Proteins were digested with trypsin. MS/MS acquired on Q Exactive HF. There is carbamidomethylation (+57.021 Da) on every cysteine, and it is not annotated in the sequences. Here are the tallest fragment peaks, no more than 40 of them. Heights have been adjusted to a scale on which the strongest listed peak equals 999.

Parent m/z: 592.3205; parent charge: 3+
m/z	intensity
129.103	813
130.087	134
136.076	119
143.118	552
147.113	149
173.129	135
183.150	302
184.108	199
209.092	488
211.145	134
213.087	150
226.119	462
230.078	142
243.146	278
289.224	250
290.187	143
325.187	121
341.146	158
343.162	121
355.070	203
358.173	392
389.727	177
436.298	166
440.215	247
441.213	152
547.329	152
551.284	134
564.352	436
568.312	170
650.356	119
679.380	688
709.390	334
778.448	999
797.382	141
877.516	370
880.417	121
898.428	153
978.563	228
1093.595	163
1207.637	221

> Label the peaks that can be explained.
y1-H2O (129.103), y1-NH3 (130.087), y1 (147.113), PL-CO internal (183.150), PL internal (211.145), DP internal (213.087), b2-NH3 (226.119), ND internal (230.078), b2 (243.146), y2 (289.224), FK[+14.0157] internal (290.187), PLN internal (325.187), b3-NH3 (341.146), LND internal (343.162), b3 (358.173), y6^2+ (389.727), DPLN internal (440.215), y4-NH3 (547.329), b5-NH3 (551.284), y4 (564.352), b5 (568.312), y5 (679.380), y12^2+ (709.390), y6 (778.448), b7 (797.382), y7 (877.516), b8-H2O (880.417), b8 (898.428), y8 (978.563), y9 (1093.595), y10 (1207.637)

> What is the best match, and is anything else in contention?
1) NKDPLNDTVVDQFK[+14.0157]K: highly likely, 90%

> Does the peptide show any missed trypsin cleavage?
1 altogether: after K2.

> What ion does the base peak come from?
It is y6 at m/z 778.448: the last 6 residues (VDQFKK), charge 1+.

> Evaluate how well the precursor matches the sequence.
The calculated m/z comes out at 592.3160, for an error of +7.6 ppm.

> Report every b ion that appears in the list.
b2, b3, b5, b7 and b8.